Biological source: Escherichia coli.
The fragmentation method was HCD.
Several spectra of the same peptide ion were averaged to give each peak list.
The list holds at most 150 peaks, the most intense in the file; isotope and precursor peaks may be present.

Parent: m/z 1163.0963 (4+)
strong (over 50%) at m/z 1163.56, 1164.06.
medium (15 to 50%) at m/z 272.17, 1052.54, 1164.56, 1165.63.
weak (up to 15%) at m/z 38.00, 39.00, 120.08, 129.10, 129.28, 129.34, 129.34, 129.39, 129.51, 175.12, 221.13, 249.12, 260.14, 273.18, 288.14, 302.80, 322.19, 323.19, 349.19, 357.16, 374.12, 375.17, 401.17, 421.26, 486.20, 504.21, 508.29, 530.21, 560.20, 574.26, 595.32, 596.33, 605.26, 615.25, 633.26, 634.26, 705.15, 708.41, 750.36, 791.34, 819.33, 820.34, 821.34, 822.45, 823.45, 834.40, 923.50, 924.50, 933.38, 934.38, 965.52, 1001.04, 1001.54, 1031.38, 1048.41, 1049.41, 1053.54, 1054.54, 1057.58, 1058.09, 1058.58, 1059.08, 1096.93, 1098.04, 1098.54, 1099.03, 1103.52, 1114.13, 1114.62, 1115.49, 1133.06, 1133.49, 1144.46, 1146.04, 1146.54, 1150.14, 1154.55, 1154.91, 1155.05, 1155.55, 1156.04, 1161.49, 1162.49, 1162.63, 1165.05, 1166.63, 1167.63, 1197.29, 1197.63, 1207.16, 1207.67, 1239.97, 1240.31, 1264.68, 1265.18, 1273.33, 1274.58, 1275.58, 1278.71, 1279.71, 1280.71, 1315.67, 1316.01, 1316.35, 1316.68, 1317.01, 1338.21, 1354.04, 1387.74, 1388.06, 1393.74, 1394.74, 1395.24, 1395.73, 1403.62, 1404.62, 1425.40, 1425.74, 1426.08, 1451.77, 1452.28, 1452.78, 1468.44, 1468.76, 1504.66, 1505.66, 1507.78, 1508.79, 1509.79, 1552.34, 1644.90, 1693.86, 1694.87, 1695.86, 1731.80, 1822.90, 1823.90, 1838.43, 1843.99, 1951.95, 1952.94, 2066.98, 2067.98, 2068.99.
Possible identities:
1) FTGANTLEVEGENGKTVINFDN(deam)AIIAAGSRPIQLPFIPHEDPR | probable, 85%
2) another sequence or form | unlikely, 15%
Modifications: deamidation on N22
Matched intensity: 10%
Source protein: Dihydrolipoyl dehydrogenase (lpdA, P0A9P0)
Species: Escherichia coli
Order not shown by the fragments: F1-T2, G3-L7, V9-V17, I18-N19, N22-A23, A27-I37, P38-D41
Peak identities: y2 at 272.17, y1 at 175.12, y19^2+ M+1 at 1058.09, y2 M+1 at 273.18, y19^2+ at 1057.58, y19^2+ M+2 at 1058.58, y36^3+ M+1 at 1316.01, Imm-F at 120.08, y20^2+ M+1 at 1114.62, b3-18 at 288.14, y18^2+ at 1001.04, y26^2+ at 1451.77, y18^2+ M+1 at 1001.54, y36^3+ M+2 at 1316.35, y6 at 750.36, y23^2+ at 1264.68, y17^2+ at 965.52, y26^2+ M+1 at 1452.28, y26^2+ M+2 at 1452.78, y36^3+ M+3 at 1316.68, a2 at 221.13, y24^2+ at 1338.21, b8 at 834.40, y23^2+ M+1 at 1265.18, y22^2+ at 1207.16, b2 at 249.12, y22^2+ M+1 at 1207.67, y36^3+ at 1315.67, y19^2+ M+3 at 1059.08, y20^2+ at 1114.13, b6-18 at 574.26